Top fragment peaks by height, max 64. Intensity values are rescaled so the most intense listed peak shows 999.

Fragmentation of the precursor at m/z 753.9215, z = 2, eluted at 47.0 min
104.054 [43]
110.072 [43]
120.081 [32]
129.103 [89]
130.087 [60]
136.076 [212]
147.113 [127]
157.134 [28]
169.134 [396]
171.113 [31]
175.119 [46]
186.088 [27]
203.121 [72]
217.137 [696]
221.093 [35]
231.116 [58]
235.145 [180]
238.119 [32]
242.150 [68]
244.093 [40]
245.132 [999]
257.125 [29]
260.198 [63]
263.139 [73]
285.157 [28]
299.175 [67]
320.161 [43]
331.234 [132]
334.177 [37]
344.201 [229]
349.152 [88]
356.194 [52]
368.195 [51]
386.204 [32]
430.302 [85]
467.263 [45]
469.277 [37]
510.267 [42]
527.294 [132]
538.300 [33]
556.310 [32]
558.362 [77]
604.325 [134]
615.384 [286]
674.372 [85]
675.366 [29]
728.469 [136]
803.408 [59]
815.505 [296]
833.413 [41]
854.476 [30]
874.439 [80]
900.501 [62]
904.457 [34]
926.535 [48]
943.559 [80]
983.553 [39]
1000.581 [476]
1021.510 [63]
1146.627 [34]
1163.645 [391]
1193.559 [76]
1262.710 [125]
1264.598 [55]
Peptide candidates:
1. LMVYGQSLGGAVAIK (almost certain)
PTMs: none | Formula: C68H115N17O19S | Species: Gibberella zeae | Residues the ladder does not order: L1-M2, G10-A11
Interpreted peaks: imm. M at 104.054, y1-H2O at 129.103, y1-NH3 at 130.087, imm. Y at 136.076, y1 at 147.113, int. LG at 171.113, int. GQ at 186.088, int. MV-CO at 203.121, a2 at 217.137, int. YG at 221.093, int. MV at 231.116, int. VY-CO at 235.145, int. AVA at 242.150, b2 at 245.132, y2 at 260.198, int. VY at 263.139, int. GGAV at 285.157, int. LGGA at 299.175, int. VYG at 320.161, y3 at 331.234, b3 at 344.201, int. YGQ at 349.152, int. GQSL at 386.204, y4 at 430.302, y6 at 558.362, y7 at 615.384, y8 at 728.469, y9 at 815.505, y10-NH3 at 926.535, y10 at 943.559, y11-NH3 at 983.553, y11 at 1000.581, y12-NH3 at 1146.627, y12 at 1163.645, y13 at 1262.710

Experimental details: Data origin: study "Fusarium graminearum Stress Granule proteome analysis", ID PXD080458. The biological material was derived from Fusarium graminearum. Sample details: extract: stress granule-enriched fraction. The digest was prepared with trypsin. Mass spectrometer: Q Exactive.